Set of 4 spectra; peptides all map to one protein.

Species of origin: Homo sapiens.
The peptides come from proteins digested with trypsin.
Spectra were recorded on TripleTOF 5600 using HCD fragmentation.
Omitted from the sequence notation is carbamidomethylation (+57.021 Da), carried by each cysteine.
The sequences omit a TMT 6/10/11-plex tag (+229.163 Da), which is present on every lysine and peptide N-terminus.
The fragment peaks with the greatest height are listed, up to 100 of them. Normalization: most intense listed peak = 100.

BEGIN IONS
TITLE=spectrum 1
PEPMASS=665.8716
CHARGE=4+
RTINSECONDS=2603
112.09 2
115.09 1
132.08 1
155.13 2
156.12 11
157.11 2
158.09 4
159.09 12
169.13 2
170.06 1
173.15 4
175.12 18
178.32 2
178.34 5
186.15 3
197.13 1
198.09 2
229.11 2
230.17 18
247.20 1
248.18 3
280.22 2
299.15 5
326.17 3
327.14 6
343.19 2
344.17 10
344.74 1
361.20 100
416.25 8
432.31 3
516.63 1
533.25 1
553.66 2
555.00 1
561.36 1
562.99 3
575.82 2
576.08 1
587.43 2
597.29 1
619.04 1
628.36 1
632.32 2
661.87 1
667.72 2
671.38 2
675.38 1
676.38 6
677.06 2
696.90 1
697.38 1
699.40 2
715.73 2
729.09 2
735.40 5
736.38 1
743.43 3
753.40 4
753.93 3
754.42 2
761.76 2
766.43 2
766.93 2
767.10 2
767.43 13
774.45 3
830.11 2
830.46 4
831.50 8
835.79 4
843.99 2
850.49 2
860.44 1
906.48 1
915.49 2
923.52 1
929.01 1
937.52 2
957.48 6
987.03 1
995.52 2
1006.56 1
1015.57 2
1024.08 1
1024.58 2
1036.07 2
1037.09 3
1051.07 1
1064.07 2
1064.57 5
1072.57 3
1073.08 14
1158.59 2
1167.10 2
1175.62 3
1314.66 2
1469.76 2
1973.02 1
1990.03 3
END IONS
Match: KEDTEKERPVEVGDWR
ID confidence: 99%
Lower-ranked matches: n/a
Fragment ions:
imm R-NH3 112.09
y1-H2O 157.11
y1-NH3 158.09
imm W 159.09
int(PV-CO) 169.13
y1 175.12
int(PV) 197.13
whole tag 230.17
y2-H2O 343.19
y2-NH3 344.17
y2 361.20
b3++ 416.25
b7+++ 516.63
y4 533.25
b1 587.43
int(PVEVGD) 597.29
y5 632.32
b11+++ 677.06
b13+++ 729.09
b14+++ 767.43
b7++ 774.45
b3 831.50
b8-NH3++ 843.99
y13-H2O++ 906.48
y13++ 915.49
y8 957.48
b11-NH3++ 1006.56

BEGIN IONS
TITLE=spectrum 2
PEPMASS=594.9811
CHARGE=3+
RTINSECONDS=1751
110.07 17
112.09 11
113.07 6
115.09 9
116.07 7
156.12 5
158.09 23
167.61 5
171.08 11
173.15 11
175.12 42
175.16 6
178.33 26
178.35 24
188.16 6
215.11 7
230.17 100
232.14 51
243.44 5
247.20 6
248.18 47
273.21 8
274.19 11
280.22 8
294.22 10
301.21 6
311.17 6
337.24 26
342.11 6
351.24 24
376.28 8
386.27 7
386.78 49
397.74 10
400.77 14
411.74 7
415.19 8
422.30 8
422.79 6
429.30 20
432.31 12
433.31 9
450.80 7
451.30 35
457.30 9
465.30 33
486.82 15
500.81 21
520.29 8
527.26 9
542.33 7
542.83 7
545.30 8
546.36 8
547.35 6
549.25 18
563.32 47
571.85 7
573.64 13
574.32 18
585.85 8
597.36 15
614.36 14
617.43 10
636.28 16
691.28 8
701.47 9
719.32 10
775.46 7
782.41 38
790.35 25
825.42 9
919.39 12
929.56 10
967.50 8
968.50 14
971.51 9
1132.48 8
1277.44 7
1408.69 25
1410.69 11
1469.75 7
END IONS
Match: KNVEAM[Oxidation]SGMEGR
ID confidence: 99%
Lower-ranked matches: n/a
Fragment ions:
imm R-NH3 112.09
y1-NH3 158.09
y1 175.12
y2-NH3 215.11
whole tag 230.17
y2 232.14
b1++ 294.22
b2++ 351.24
b3++ 400.77
b4++ 465.30
b5++ 500.81
y5 549.25
prec-CH4SO+++ 573.64
y6 636.28
b2 701.47
y7-CH4SO 719.32
y8-CH4SO 790.35
y9-CH4SO 919.39

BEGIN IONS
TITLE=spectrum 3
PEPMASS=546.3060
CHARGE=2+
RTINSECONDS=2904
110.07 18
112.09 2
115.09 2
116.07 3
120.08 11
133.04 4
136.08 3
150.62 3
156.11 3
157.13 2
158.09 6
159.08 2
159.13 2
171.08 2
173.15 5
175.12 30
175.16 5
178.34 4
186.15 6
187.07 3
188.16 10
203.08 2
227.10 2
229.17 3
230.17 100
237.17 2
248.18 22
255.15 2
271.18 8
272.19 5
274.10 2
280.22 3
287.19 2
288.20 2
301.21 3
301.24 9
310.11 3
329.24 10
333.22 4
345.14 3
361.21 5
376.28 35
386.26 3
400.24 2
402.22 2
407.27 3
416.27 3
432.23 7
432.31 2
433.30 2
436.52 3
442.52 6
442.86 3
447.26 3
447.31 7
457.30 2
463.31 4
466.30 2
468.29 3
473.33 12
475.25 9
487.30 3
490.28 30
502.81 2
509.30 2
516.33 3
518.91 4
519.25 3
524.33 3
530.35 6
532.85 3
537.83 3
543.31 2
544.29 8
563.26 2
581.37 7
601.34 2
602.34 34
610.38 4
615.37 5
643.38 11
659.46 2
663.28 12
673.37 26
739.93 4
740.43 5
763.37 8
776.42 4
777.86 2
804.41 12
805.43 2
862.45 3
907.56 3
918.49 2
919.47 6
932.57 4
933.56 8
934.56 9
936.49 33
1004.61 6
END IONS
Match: VSADAMLR
ID confidence: 99%
Lower-ranked matches: n/a
Fragment ions:
imm R-NH3 112.09
y1-NH3 158.09
y1 175.12
whole tag 230.17
y2-NH3 271.18
int(SAD) 274.10
y2 288.20
a1 301.24
b1 329.24
int(SADA) 345.14
y3-NH3 402.22
b2 416.27
b3 487.30
y4 490.28
b4 602.34
b5 673.37
y7 763.37
a6 776.42
b6 804.41

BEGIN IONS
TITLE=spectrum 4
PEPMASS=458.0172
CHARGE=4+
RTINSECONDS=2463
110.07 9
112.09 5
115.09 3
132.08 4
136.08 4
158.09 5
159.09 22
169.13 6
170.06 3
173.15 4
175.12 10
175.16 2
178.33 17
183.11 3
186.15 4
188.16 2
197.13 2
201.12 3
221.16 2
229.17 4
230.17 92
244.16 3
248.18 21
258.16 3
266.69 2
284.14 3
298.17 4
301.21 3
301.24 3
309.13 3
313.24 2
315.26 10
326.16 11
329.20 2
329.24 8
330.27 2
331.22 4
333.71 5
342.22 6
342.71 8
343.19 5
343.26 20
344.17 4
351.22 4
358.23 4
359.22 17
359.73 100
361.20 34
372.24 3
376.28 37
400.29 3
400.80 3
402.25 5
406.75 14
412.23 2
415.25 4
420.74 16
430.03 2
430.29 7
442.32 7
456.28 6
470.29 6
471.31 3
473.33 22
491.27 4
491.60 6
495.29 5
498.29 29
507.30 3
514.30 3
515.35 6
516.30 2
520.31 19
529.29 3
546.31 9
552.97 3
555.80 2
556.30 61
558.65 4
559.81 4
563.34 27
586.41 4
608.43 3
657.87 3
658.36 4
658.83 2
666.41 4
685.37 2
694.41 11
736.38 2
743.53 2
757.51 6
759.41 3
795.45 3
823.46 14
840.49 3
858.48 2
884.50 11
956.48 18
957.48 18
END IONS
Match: ERPVEVGDWRK
ID confidence: 99%
Lower-ranked matches: n/a
Fragment ions:
imm R-NH3 112.09
imm W 159.09
whole tag 230.17
b2++ 258.16
y2++ 266.69
b3-NH3++ 298.17
a1 331.22
y3-NH3++ 351.22
b1 359.22
y3++ 359.73
y1 376.28
b5-NH3++ 412.23
b5++ 420.74
y6++ 495.29
b2-NH3 498.29
y2-NH3 515.35
b8++ 556.30
y7++ 559.81
y9++ 657.87
b4-NH3 694.41
b5-NH3 823.46
b5 840.49

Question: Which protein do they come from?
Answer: Troponin I, slow skeletal muscle (TNNI1, P19237).

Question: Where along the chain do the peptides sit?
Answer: VSADAMLR (118-125), KEDTEKERPVEVGDWR (147-162), ERPVEVGDWRK (153-163), KNVEAMSGMEGR (163-174).

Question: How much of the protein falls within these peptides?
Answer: Coverage by residue: 36 of 187 (19%).